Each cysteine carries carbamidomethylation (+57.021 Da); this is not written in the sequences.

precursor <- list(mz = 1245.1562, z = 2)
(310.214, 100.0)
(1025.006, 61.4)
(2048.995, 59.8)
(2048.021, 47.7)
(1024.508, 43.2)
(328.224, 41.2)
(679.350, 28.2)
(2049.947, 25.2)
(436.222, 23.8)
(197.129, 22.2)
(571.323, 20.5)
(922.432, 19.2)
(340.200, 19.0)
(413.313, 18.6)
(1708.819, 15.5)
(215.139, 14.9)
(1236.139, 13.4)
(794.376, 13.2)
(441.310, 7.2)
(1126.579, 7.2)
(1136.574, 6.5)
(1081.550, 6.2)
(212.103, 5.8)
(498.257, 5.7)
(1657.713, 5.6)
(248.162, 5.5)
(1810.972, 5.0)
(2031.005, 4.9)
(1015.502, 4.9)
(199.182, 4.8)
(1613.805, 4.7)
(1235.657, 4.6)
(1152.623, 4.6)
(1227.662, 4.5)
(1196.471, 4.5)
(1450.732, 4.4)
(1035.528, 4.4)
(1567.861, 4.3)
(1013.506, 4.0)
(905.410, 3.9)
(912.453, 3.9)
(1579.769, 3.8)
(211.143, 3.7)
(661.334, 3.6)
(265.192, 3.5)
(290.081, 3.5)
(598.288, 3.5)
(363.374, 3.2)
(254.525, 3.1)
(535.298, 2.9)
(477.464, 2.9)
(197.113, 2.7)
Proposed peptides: {"ITLIPN(+0.98)KEENSLTIQDSGVGMTK": "95%"}
Modified residues: deamidation on N6
Monoisotopic mass: 2488.2731 Da
Bond coverage: 14 of 22
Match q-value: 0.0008
Neutral mass: 2488.298 Da
Residues the ladder does not order: I1-T2, P5-K7, N10-L12, S17-G18, G20-M21, T22-K23
Fragment ions: 248.162 is y2+, 436.222 is y4+, 535.298 is y5+, 679.350 is y7+, 794.376 is y8+, 922.432 is y9+, 1035.528 is y10+, 1136.574 is y11+, 1450.732 is y14+, 1579.769 is y15+, 1708.819 is y16+, 2048.995 is y19+, 1025.006 is y19++, 1081.550 is y20++, 215.139 is b2+, 328.224 is b3+, 441.310 is b4+, 1567.861 is b14+, 1810.972 is b16+, 661.334 is y7-H2O+, 905.410 is y9-NH3+, 2031.005 is y19-H2O+, 197.129 is b2-H2O+, 310.214 is b3-H2O+, 413.313 is a4+, 1236.139 is parent-H2O++

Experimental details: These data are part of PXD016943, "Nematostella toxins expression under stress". The sample under study is from Nematostella vectensis. Sample conditions: material: whole polyps (3 females pooled); strain: North Carolina population; treatment: control (20 °C, normal conditions). The proteins underwent trypsin digestion. Instrument and fragmentation method: Q Exactive, HCD.